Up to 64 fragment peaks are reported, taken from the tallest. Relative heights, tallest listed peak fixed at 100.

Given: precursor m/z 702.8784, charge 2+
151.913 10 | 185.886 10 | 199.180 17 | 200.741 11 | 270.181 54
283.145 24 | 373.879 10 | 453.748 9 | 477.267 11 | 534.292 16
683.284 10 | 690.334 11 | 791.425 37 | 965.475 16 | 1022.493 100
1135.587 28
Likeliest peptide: VGIIGC(pam)GTVGTGTAK
Match confidence: 0.40
Labelled peaks:
477.267	y5
534.292	y6
791.425	y9
965.475	y10
1022.493	y11
1135.587	y12
270.181	b3

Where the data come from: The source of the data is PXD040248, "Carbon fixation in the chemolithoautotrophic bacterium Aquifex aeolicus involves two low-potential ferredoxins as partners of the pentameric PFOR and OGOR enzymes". Source species: Aquifex aeolicus. Sample details: strain: VF5; material: cells; medium: SME mineral medium with H2/CO2 and thiosulfate; time: late exponential phase; extract: soluble fraction. Cleavage enzyme: trypsin. Mass spectrometer Q Exactive, fragmentation HCD.